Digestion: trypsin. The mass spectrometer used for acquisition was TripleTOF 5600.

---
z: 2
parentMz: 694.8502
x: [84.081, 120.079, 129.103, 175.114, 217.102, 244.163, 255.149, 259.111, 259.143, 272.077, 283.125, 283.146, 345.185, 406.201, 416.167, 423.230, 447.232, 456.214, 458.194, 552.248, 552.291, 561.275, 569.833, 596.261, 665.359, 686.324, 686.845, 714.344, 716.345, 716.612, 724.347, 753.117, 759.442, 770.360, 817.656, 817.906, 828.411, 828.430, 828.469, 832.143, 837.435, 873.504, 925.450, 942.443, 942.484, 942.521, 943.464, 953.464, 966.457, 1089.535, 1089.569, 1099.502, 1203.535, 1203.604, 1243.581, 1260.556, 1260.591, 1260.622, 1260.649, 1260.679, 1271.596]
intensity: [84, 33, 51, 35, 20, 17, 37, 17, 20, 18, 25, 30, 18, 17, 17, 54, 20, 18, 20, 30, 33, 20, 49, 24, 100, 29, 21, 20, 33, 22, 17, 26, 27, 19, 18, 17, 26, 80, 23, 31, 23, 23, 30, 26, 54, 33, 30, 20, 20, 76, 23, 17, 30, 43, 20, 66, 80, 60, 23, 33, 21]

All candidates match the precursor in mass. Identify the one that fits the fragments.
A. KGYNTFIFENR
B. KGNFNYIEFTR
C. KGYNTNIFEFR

Candidate B, KGNFNYIEFTR. Tally of matched b and y ions: 1 for A, 11 for B and 1 for C.

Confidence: 99%
Ions assigned:
  665.36 y5
  84.08 immonium K-NH3
  1260.59 y10
  828.43 y6
  1089.54 y8
  423.23 y3
  942.48 y7
  120.08 immonium F
  925.45 y7-NH3
  837.44 b7
  259.14 y2-NH3
  561.28 b5
  966.46 b8
  447.23 b4
  1243.58 y10-NH3
  724.35 b6
  406.20 y3-NH3